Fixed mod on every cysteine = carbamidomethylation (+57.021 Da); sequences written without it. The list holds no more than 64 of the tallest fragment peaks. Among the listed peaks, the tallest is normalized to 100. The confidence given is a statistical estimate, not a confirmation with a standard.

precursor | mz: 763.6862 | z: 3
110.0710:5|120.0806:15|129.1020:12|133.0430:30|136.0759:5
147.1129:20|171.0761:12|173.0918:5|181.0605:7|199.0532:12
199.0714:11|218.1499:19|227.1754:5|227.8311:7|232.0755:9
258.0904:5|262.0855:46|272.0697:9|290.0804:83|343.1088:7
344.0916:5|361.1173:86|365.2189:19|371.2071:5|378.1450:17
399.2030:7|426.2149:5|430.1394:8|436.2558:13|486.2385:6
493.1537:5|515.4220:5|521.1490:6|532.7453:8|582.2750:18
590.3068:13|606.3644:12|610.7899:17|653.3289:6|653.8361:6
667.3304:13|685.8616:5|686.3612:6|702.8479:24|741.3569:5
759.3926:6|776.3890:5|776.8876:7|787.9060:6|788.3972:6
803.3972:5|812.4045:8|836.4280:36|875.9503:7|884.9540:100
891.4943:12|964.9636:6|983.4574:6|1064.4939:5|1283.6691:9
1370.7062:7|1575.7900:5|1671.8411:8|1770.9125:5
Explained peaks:
y1: 147.1129
y2: 218.1499
y3: 365.2189
y4: 436.2558
y6: 606.3644
y9: 891.4943
y13: 1283.6691
y14: 1370.7062
y14++: 685.8616
y15++: 759.3926
y16++: 787.9060
y17: 1671.8411
y17++: 836.4280
y18++: 884.9540
y19++: 964.9636
y20+++: 667.3304
b2: 290.0804
b3: 361.1173
b4: 521.1490
y1-H2O: 129.1020
y18-H2O++: 875.9503
b2-H2O: 272.0697
b3-H2O: 343.1088
a1: 133.0430
a2: 262.0855
a4: 493.1537
internal AC: 232.0755
internal CP: 258.0904
internal PPGF: 399.2030
internal PPGFS: 486.2385
imm H: 110.0710
imm F: 120.0806
y14++ isotope: 686.3612
Peptide call: CEACPPGFSGPTHEGVGLAFAK
Conf.: firm, 99%
Elemental formula: C100H149N27O31S2 | Monoisotopic mass: 2288.0354 Da | Bonds covered: 14 of 21 | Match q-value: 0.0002 | Order not fixed by the main ion series: C1-E2, G10-H13, E14-V16, G17-L18

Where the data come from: Proteins were subjected to digestion with trypsin. The mass spectrometer used for acquisition was Q Exactive.